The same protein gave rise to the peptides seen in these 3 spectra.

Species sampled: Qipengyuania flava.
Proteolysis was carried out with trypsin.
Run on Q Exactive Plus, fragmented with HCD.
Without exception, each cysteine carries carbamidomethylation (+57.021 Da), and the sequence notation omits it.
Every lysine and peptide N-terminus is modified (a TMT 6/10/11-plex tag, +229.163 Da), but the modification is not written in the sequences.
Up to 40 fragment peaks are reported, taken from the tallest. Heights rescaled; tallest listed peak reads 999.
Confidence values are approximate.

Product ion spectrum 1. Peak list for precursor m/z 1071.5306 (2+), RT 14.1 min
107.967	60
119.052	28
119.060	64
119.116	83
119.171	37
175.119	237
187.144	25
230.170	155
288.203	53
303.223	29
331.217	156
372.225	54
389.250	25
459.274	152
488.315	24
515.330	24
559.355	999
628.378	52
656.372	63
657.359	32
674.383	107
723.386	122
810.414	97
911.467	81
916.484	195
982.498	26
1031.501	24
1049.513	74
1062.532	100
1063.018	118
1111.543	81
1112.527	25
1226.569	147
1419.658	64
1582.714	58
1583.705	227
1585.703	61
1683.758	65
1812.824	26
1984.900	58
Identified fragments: 559.355 (y5), 175.119 (y1), 1583.705 (b12), 916.484 (y8), 331.217 (b1), 230.170 (whole tag), 459.274 (b2), 1226.569 (b9), 723.386 (b4), 1063.018 (precursor-NH3++), 674.383 (y6), 1062.532 (precursor-H2O++), 810.414 (b5), 1111.543 (b8), 911.467 (b6), 1683.758 (y15), 1419.658 (y13), 656.372 (y6-H2O), 1582.714 (y14), 372.225 (y3-NH3), 288.203 (y2), 657.359 (y6-NH3), 303.223 (a1), 982.498 (b7), 389.250 (y3), 488.315 (y4), 1031.501 (y9)
Best match: TQTYSTAEDNQN[+0.9840]AVTIR, probability 99%

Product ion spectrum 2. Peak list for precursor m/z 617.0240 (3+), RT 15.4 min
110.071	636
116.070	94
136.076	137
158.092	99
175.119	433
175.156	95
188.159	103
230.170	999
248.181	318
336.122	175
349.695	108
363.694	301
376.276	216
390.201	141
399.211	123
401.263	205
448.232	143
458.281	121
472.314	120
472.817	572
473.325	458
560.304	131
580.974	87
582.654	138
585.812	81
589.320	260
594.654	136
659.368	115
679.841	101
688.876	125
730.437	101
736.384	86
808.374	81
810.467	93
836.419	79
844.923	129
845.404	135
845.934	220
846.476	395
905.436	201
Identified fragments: 230.170 (whole tag), 472.817 (y5++), 473.325 (y2), 376.276 (y1), 905.436 (b6), 390.201 (b1), 560.304 (b3), 688.876 (b9++), 659.368 (b4), 730.437 (y10++)
Best match: CVAVMDGGKPK, probability 99%

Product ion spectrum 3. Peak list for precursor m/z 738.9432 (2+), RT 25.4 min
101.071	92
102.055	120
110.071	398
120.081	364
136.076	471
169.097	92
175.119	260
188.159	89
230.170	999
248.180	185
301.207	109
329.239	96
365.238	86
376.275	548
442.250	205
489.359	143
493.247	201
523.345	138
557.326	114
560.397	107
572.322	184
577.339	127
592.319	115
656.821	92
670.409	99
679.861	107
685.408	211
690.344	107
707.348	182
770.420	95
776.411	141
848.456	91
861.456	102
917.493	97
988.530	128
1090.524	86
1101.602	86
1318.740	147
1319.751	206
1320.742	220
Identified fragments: 230.170 (whole tag), 376.275 (y1), 120.081 (imm(F)), 442.250 (b2), 489.359 (y2), 988.530 (b7), 560.397 (y3), 917.493 (b6), 770.420 (b5)
Best match: PDNTLFAIK, probability 99%

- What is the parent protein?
  Chaperone protein DnaK (dnaK, A0A222EV40).

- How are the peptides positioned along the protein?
  CVAVMDGGKPK (15-25), PDNTLFAIK (62-70), TQTYSTAEDNQNAVTIR (422-438).

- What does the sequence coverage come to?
  37 of 642 residues, which is 6%.